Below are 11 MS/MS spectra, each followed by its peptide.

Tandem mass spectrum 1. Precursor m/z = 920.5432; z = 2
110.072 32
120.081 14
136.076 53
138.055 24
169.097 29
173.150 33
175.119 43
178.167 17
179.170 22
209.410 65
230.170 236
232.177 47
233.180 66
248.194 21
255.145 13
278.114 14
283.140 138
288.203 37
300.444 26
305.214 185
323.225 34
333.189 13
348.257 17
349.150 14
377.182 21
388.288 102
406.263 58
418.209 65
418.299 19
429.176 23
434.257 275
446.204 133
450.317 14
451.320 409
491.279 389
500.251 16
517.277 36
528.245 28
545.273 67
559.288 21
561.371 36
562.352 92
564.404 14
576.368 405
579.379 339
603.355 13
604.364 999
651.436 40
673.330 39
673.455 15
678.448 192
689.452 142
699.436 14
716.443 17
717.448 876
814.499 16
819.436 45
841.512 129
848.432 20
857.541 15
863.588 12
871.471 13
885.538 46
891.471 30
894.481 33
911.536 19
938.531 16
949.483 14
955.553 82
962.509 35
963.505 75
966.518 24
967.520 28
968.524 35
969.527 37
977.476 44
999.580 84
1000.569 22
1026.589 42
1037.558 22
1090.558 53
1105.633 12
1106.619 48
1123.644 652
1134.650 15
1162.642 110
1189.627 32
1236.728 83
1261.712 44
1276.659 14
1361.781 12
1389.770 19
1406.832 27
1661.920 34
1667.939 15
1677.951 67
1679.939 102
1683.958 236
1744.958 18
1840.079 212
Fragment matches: 604.364 b_3 | 717.448 b_4 | 1123.644 y_7 | 451.320 y_1 | 576.368 a_3 | 491.279 b_2 | 579.379 y_2 | 434.257 b_1 | 1840.079 parent | 678.448 y_3 | 305.214 cleaved tag | 689.452 a_4 | 283.140 internal-PAN | 446.204 internal-PANY | 841.512 y_4 | 1162.642 b_8 | 562.352 y_2-NH3 | 999.580 b_7 | 1236.728 y_8 | 955.553 y_5 | 545.273 internal-PANYV | 406.263 a_1 | 136.076 Y immonium | 1106.619 y_7-NH3 | 885.538 b_6 | 1261.712 b_9 | 1026.589 y_6 | 673.330 internal-PANYVQ | 561.371 y_2-H2O | 169.097 internal-PA | 1406.832 y_10 | 377.182 internal-NYV | 911.536 parent-H2O 2+ | 1389.770 b_10 | 938.531 y_5-NH3 | 814.499 b_5 | 1134.650 a_8 | 857.541 a_6 | 699.436 b_4-H2O | 278.114 internal-NY | 349.150 internal-ANY | 1361.781 a_10
Candidates, best first:
  (tmtpro)-EGIIPANYVQK(tmtpro) | 0.99

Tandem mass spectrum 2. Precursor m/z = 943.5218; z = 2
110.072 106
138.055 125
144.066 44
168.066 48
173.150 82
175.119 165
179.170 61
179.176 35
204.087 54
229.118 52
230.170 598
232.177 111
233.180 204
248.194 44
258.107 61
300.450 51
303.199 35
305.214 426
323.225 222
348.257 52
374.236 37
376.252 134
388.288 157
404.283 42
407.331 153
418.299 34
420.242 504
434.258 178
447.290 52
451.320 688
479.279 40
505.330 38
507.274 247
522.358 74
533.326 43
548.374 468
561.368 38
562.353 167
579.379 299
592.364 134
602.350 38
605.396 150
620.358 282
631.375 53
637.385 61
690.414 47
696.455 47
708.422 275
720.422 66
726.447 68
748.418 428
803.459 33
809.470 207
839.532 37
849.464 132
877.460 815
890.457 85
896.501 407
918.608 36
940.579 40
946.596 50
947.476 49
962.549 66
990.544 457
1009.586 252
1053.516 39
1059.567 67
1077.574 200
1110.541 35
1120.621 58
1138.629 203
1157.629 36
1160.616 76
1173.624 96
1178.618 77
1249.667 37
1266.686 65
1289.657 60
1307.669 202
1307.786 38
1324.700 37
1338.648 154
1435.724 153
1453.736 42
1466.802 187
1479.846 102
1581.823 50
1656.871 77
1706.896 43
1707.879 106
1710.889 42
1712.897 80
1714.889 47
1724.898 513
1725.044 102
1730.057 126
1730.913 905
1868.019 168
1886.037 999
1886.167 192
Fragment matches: 1886.037 parent | 877.460 b_5 | 451.320 y_1 | 420.242 b_1 | 990.544 b_6 | 748.418 b_4 | 305.214 cleaved tag | 896.501 y_5 | 579.379 y_2 | 620.358 b_3 | 708.422 y_3 | 1009.586 y_6 | 507.274 b_2 | 809.470 y_4 | 1138.629 y_7 | 1307.669 b_9 | 1077.574 b_7 | 1466.802 y_10 | 562.353 y_2-NH3 | 1435.724 b_10 | 592.364 a_3 | 849.464 a_5 | 1178.618 b_8 | 1160.616 b_8-H2O | 1059.567 b_7-H2O | 720.422 a_4 | 962.549 a_6 | 1266.686 y_8 | 258.107 internal-QE | 1289.657 b_9-H2O | 1120.621 y_7-H2O | 690.414 y_3-H2O | 479.279 a_2 | 561.368 y_2-H2O | 602.350 b_3-H2O | 1249.667 y_8-NH3
Candidates, best first:
  (tmtpro)-DSLQELSTEQK(tmtpro) | 0.99

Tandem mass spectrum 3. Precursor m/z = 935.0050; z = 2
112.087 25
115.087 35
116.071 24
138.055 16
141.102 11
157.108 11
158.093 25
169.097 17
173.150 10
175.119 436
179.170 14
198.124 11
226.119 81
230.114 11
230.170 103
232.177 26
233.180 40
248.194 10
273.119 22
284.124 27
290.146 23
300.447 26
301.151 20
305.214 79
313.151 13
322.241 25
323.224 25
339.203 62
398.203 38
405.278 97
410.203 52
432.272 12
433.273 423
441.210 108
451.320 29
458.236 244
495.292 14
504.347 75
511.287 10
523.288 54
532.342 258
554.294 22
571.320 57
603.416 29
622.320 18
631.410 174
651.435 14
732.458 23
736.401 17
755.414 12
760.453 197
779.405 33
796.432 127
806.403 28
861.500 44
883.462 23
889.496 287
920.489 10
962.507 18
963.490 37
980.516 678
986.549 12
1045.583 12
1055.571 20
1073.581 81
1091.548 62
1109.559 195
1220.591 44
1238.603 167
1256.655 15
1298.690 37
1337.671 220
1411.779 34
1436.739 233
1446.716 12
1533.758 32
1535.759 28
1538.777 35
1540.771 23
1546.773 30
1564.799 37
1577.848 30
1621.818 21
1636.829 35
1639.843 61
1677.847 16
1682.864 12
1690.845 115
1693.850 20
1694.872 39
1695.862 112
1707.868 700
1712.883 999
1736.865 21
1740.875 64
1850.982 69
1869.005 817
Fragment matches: 1869.005 parent | 980.516 y_9 | 175.119 y_1 | 433.273 b_1 | 889.496 b_5 | 532.342 b_2 | 458.236 y_4 | 1436.739 y_13 | 1337.671 y_12 | 760.453 b_4 | 1109.559 y_10 | 631.410 b_3 | 1238.603 y_11 | 796.432 y_7 | 441.210 y_4-NH3 | 405.278 a_1 | 1073.581 b_7 | 226.119 internal-PQ | 305.214 cleaved tag | 504.347 a_2 | 339.203 internal-PQL | 1091.548 y_10-H2O | 571.320 y_5 | 523.288 internal-PSPQL | 410.203 internal-PSPQ | 1220.591 y_11-H2O | 861.500 a_5 | 963.490 y_9-NH3 | 1298.690 b_9 | 1411.779 b_10 | 779.405 y_7-NH3 | 603.416 a_3 | 284.124 internal-PAD | 158.093 y_1-NH3 | 112.087 R-NH3 immonium | 883.462 y_8 | 732.458 a_4 | 290.146 y_2 | 554.294 y_5-NH3 | 273.119 y_2-NH3 | 1055.571 b_7-H2O | 622.320 internal-PQLPAD | 962.507 y_9-H2O | 169.097 internal-PA | 313.151 internal-SPQ | 1045.583 a_7 | 986.549 b_6 | 141.102 internal-PA-CO | 157.108 y_1-H2O | 198.124 internal-PQ-CO
Candidates, best first:
  (tmtpro)-QVVEEPSPQLPADR | 0.99

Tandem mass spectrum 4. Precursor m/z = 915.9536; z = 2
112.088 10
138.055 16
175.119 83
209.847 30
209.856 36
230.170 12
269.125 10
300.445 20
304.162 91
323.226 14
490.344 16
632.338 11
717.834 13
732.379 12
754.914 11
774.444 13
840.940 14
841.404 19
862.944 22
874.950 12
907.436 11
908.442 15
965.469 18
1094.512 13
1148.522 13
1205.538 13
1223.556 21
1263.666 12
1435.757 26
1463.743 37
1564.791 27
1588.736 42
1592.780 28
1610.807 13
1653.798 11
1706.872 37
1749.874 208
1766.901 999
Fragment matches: 304.162 y_2 | 175.119 y_1 | 1463.743 b_10-CH4SO | 1592.780 b_11-CH4SO | 1223.556 y_10 | 965.469 y_8 | 1094.512 y_9 | 1205.538 y_10-H2O | 1263.666 b_8-CH4SO | 907.436 parent-NH3 2+ | 112.088 R-NH3 immonium
Candidates, best first:
  (tmtpro)-M(ox)REEYGIQAEER | 0.90

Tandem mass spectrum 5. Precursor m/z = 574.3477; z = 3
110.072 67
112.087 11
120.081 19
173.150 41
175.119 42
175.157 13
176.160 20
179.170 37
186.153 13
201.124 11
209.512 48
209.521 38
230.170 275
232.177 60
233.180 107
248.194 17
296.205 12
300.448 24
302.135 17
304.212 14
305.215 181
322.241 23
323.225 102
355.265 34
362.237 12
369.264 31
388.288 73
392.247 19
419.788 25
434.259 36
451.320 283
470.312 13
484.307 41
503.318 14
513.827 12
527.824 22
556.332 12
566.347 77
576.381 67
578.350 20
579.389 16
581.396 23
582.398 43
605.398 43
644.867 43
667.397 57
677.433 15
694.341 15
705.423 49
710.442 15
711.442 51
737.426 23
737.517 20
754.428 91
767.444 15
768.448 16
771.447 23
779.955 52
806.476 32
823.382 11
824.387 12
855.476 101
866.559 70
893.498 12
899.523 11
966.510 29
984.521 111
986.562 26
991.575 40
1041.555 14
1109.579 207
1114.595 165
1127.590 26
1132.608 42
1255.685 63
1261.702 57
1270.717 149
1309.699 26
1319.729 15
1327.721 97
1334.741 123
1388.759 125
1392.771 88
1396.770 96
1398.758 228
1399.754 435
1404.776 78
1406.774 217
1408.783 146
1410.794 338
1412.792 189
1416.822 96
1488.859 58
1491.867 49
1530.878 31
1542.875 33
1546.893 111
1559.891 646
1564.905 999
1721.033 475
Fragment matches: 1721.033 parent | 451.320 y_1 | 305.215 cleaved tag | 1270.717 b_6 | 984.521 y_6 | 855.476 y_5 | 754.428 y_4 | 566.347 y_2 | 866.559 b_2 | 667.397 y_3 | 484.307 b_3 2+ | 369.264 b_1 2+ | 966.510 y_6-H2O | 527.824 b_4 2+ | 737.517 b_1 | 578.350 b_5 2+
Candidates, best first:
  (tmtpro)-K(tmtpro)ETSTDK(tmtpro) | 0.90

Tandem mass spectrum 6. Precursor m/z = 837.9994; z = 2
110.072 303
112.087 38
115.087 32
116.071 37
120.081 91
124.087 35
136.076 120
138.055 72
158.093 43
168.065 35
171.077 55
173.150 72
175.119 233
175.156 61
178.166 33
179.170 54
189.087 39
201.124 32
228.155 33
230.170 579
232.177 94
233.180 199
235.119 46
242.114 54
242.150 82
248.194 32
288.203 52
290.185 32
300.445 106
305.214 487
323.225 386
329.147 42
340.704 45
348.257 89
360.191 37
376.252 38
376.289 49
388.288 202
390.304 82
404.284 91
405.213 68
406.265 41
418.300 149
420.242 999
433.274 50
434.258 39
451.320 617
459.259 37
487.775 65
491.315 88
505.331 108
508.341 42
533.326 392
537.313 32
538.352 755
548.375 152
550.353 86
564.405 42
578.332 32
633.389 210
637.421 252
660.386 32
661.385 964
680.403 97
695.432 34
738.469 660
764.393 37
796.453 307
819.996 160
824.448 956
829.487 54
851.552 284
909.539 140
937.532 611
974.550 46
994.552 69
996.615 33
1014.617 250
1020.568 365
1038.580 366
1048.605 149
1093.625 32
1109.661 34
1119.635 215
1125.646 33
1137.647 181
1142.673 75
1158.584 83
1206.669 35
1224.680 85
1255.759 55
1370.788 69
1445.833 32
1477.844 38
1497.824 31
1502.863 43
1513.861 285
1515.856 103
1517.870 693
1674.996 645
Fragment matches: 420.242 b_1 | 661.385 b_3 | 824.448 b_4 | 538.352 y_2 | 738.469 y_4 | 1674.996 parent | 451.320 y_1 | 937.532 b_5 | 305.214 cleaved tag | 533.326 b_2 | 1038.580 b_6 | 1020.568 b_6-H2O | 796.453 a_4 | 851.552 y_5 | 637.421 y_3 | 1014.617 y_6 | 1119.635 b_7-H2O | 633.389 a_3 | 1137.647 b_7 | 909.539 a_5 | 136.076 Y immonium | 505.331 a_2 | 1224.680 b_8 | 242.150 internal-LQ | 1142.673 y_7 | 405.213 internal-LQY | 1255.759 y_8 | 829.487 parent-NH3 2+ | 1206.669 b_8-H2O | 1109.661 a_7 | 1125.646 y_7-NH3 | 201.124 internal-TV
Candidates, best first:
  (tmtpro)-DLQYITVSK(tmtpro) | 0.99

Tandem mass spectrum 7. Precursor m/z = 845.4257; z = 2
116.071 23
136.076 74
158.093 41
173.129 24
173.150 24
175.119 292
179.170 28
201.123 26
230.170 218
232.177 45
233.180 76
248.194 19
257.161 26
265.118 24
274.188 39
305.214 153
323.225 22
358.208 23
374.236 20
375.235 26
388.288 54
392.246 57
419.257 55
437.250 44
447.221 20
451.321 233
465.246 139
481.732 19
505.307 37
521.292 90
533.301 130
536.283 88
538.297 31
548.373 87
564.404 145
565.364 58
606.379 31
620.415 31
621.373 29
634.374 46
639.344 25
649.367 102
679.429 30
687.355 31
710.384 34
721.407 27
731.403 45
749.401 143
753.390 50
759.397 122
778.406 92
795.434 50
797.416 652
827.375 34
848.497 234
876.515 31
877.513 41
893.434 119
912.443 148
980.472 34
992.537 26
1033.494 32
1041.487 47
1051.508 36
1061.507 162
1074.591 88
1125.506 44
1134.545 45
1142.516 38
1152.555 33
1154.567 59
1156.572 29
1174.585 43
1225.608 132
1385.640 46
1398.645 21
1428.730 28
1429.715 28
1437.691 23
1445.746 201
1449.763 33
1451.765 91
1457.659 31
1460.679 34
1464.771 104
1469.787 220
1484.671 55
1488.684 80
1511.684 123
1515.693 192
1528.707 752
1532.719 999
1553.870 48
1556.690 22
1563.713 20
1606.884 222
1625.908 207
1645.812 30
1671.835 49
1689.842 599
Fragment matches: 797.416 y_7 | 1689.842 parent | 175.119 y_1 | 305.214 cleaved tag | 912.443 y_8 | 465.246 b_1 | 1225.608 y_11 | 893.434 b_5 | 649.367 b_3 | 778.406 b_4 | 536.283 b_2 | 136.076 Y immonium | 1154.567 y_10 | 1041.487 y_9 | 1134.545 b_8-H2O | 437.250 a_1 | 158.093 y_1-NH3 | 274.188 y_2 | 1051.508 b_7 | 980.472 b_6 | 710.384 y_6 | 1152.555 b_8 | 1033.494 b_7-H2O | 538.297 y_4 | 621.373 a_3 | 375.235 y_3 | 257.161 y_2-NH3 | 639.344 y_5 | 358.208 y_3-NH3 | 1398.645 b_10-H2O
Candidates, best first:
  (tmtpro)-C(cam)AIEDSATYTVR | 0.99

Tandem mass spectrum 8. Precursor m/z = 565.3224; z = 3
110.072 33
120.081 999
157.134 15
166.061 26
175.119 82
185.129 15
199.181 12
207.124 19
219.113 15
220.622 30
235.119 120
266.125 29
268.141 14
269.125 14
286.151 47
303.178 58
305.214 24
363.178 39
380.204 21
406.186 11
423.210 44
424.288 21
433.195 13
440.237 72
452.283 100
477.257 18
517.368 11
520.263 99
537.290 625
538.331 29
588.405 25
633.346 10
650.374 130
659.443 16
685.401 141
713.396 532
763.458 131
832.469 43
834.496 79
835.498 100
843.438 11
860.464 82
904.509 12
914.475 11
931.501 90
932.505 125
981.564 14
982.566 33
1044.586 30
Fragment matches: 120.081 F immonium | 537.290 y_4 | 713.396 b_3 | 685.401 a_3 | 763.458 y_6 | 650.374 y_5 | 235.119 internal-PH | 452.283 b_1 | 520.263 y_4-NH3 | 931.501 b_5 | 175.119 y_1 | 860.464 b_4 | 834.496 y_7 | 440.237 y_3 | 303.178 y_2 | 286.151 y_2-NH3 | 423.210 y_3-NH3 | 832.469 a_4 | 363.178 internal-PHQ | 110.072 H immonium | 220.622 y_3 2+ | 1044.586 b_6 | 538.331 a_2 | 266.125 internal-HQ | 305.214 cleaved tag | 424.288 a_1 | 207.124 internal-PH-CO | 219.113 internal-FA | 185.129 internal-AL | 157.134 internal-AL-CO | 981.564 y_8 | 914.475 b_5-NH3 | 843.438 b_4-NH3 | 633.346 y_5-NH3
Candidates, best first:
  (tmtpro)-FNFFALLPHQR | 0.99

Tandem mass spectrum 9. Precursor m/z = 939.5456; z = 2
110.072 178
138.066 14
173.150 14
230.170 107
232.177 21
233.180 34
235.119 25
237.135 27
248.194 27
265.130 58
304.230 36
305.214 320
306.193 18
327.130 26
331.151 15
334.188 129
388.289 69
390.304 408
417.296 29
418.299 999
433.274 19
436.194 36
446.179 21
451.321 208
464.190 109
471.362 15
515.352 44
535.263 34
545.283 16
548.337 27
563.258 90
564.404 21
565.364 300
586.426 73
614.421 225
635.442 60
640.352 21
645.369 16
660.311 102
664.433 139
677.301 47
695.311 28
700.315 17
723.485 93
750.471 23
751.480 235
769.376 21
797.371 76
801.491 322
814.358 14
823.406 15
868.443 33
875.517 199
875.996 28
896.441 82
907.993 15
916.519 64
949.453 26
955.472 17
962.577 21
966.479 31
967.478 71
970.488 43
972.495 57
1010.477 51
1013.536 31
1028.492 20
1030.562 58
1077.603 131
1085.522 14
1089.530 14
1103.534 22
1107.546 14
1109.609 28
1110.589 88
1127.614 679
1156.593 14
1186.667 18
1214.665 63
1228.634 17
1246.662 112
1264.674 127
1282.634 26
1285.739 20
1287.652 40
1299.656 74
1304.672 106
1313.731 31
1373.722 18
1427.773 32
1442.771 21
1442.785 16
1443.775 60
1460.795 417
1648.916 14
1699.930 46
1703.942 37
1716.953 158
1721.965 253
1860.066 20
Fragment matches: 418.299 b_1 | 1127.614 y_7 | 1460.795 y_10 | 390.304 a_1 | 801.491 y_4 | 305.214 cleaved tag | 565.364 y_2 | 751.480 b_4 | 614.421 b_3 | 451.321 y_1 | 110.072 H immonium | 664.433 y_3 | 1077.603 b_7 | 334.188 internal-PVH | 1264.674 y_8 | 1246.662 y_8-H2O | 464.190 internal-HPND | 660.311 internal-PVHPND | 723.485 a_4 | 563.258 internal-PNDHV | 1110.589 y_7-NH3 | 586.426 a_3 | 916.519 y_5 | 1214.665 b_8 | 1443.775 y_10-NH3 | 1030.562 y_6 | 677.301 internal-PNDHVN | 515.352 b_2 | 1427.773 b_10 | 1013.536 y_6-NH3 | 1313.731 b_9 | 1109.609 y_7-H2O | 237.135 internal-VH | 548.337 y_2-NH3 | 327.130 internal-PND | 235.119 internal-HP | 962.577 b_6 | 1285.739 a_9 | 1186.667 a_8 | 545.283 internal-PVHPN | 1442.785 y_10-H2O
Candidates, best first:
  (tmtpro)-IPVHPNDHVNK(tmtpro) | 0.99

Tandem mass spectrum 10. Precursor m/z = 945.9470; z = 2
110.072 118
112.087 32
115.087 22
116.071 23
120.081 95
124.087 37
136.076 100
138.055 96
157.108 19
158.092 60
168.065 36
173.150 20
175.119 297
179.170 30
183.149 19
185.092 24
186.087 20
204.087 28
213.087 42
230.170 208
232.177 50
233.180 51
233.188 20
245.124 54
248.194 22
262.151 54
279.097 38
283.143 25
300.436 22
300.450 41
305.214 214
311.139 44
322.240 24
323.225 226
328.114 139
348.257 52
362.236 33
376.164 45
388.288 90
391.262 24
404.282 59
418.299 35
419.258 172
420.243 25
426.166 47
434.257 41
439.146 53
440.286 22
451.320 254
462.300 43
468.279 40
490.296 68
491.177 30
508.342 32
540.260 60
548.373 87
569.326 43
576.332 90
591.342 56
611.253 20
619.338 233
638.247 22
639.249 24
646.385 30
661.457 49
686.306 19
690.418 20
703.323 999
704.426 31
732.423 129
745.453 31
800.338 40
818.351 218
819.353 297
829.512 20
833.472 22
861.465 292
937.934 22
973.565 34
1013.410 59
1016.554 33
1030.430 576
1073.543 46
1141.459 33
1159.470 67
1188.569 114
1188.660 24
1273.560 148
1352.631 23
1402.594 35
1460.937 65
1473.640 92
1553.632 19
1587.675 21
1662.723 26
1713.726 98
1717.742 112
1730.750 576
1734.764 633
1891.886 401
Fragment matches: 703.323 y_5 | 1030.430 y_8 | 175.119 y_1 | 861.465 b_5 | 619.338 b_3 | 818.351 y_6 | 305.214 cleaved tag | 419.258 b_1 | 328.114 internal-PDD | 732.423 b_4 | 1188.569 b_8 | 136.076 Y immonium | 120.081 F immonium | 490.296 b_2 | 1159.470 y_9 | 158.092 y_1-NH3 | 540.260 y_4 | 1013.410 y_8-NH3 | 591.342 a_3 | 245.124 y_2-NH3 | 262.151 y_2 | 426.166 internal-DYF | 1073.543 b_7 | 376.164 y_3-NH3 | 311.139 internal-YF | 462.300 a_2 | 213.087 internal-PD | 800.338 y_6-H2O | 279.097 internal-DY | 1141.459 y_9-H2O | 112.087 R-NH3 immonium | 704.426 a_4 | 491.177 internal-PDDY | 283.143 internal-YF-CO | 391.262 a_1 | 185.092 internal-PD-CO | 638.247 internal-PDDYF | 833.472 a_5 | 157.108 y_1-H2O
Candidates, best first:
  (tmtpro)-NAEIEPDDYFMSR | 0.99

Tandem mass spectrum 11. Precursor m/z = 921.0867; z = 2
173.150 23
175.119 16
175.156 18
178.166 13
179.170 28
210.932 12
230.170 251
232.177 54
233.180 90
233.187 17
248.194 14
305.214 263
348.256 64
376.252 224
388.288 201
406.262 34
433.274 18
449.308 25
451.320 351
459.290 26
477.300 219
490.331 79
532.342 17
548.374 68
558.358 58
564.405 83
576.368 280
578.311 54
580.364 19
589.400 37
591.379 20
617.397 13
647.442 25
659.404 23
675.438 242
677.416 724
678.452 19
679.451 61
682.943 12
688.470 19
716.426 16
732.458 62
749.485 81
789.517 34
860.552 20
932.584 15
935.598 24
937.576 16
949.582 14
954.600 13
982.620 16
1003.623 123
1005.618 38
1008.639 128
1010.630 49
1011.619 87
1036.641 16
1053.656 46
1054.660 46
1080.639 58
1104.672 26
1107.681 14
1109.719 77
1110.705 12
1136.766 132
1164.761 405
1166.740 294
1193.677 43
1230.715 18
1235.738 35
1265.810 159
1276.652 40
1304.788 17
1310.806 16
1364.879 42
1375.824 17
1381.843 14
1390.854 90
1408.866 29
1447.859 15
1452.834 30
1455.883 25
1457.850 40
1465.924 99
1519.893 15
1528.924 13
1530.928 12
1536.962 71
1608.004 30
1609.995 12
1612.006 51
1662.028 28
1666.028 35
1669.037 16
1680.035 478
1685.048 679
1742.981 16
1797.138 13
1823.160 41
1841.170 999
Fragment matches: 1841.170 parent | 677.416 y_3 | 1164.761 b_6 | 451.320 y_1 | 1166.740 y_5 | 576.368 b_3 | 305.214 cleaved tag | 675.438 b_4 | 376.252 b_1 | 477.300 b_2 | 1265.810 y_6 | 1136.766 a_6 | 1465.924 y_8 | 1390.854 b_8 | 1109.719 y_4 | 548.374 a_3 | 348.256 a_1 | 732.458 b_5 | 558.358 b_3-H2O | 1364.879 y_7 | 589.400 internal-VGK(tmtpro) | 459.290 b_2-H2O | 647.442 a_4 | 449.308 a_2 | 659.404 y_3-H2O | 580.364 y_2 | 688.470 internal-VVGK(tmtpro) | 716.426 internal-GK(tmtpro)PE | 682.943 y_7 2+
Candidates, best first:
  (tmtpro)-ATVVGK(tmtpro)PEK(tmtpro) | 0.99

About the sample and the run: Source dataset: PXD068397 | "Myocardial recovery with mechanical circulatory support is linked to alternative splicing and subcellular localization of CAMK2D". The sample is from Homo sapiens. Digestion was done with trypsin. Instrument | Q Exactive HF-X. These are deconvoluted peaks, so an ion of higher charge, the precursor included, can appear at its 1+ m/z.